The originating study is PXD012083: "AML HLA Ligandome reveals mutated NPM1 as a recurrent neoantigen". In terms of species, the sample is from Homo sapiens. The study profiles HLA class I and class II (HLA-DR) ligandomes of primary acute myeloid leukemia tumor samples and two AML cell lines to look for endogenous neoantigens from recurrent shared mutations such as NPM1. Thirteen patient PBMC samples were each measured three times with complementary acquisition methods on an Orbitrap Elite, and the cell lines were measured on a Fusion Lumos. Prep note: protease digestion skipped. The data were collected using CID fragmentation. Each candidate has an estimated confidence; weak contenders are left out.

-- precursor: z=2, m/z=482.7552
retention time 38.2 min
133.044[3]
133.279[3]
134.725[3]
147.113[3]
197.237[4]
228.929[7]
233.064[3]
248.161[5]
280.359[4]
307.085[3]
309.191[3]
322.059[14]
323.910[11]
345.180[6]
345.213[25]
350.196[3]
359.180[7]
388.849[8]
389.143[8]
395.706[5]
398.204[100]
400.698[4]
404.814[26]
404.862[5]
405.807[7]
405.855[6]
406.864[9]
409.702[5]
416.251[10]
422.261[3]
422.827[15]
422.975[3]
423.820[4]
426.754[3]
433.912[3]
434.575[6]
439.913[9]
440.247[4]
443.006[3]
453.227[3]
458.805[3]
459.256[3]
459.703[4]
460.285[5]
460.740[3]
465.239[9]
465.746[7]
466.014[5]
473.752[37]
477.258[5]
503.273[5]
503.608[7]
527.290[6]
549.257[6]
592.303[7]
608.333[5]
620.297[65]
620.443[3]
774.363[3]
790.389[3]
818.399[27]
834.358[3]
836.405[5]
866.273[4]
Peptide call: GGRMFAPTK
Est. probability: 95%
Modified residues: none
Formula: C42H69N13O11S
Theoretical neutral mass: 963.4960 Da
Matched intensity: 34%
Species: Homo sapiens
Neutral mass: 963.496 Da
What each peak is: 147.113 y1; 248.161 y2; 345.213 y3; 359.180 b7(2+); 400.698 b8-H2O(2+); 409.702 b8(2+); 416.251 y4; 473.752 parent-H2O(2+); 549.257 b5; 592.303 a6; 620.297 b6; 818.399 b8